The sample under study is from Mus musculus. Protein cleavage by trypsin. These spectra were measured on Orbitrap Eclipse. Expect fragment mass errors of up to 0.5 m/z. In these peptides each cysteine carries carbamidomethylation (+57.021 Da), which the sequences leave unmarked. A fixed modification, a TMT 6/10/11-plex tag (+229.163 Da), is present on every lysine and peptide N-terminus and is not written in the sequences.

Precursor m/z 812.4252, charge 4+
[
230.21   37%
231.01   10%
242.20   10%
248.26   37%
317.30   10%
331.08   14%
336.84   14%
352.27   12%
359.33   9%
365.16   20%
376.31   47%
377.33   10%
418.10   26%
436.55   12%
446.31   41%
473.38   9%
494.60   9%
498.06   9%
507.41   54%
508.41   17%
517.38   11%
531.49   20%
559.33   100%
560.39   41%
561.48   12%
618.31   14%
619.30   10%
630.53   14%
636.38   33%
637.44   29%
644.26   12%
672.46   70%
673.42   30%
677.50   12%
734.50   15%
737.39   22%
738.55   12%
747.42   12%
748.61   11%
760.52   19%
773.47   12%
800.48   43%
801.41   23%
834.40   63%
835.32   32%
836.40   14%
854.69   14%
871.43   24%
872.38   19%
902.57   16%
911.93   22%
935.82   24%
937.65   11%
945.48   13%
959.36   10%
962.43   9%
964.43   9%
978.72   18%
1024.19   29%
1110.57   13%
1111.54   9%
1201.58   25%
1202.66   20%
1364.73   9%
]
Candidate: SELIQASQDPAVTHLM[+15.9949]GLFEPTEMK, probability 0.99
Modified residues: oxidation on M16
Formula: C137[13C]8H234N32[15N]2O45S2
Precursor mass error: -0.0 ppm
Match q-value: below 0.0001
Source protein: Alkaline phosphatase (Alpi, F8VPQ6)
Location: 271-295
Measured neutral mass: 3245.672 Da
Residues the ladder does not order: S7-D9, P10-L18, F19-E20
Fragment annotation:
b3: 559.33
b4: 672.46
y5: 834.40
y2: 507.41
y1: 376.31
b5: 800.48
b2: 446.31
b3 iso1: 560.39
y3: 636.38
y5 iso1: 835.32
b4 iso1: 673.42
b9: 1201.58
b6: 871.43
b5 iso1: 801.41
y4: 737.39
b9 iso1: 1202.66
y2 iso1: 508.41
y3-H2O: 618.31
y7: 1110.57
y6-H2O: 945.48
y4 iso1: 738.55
y1 iso1: 377.33
b1: 317.30
y7 iso1: 1111.54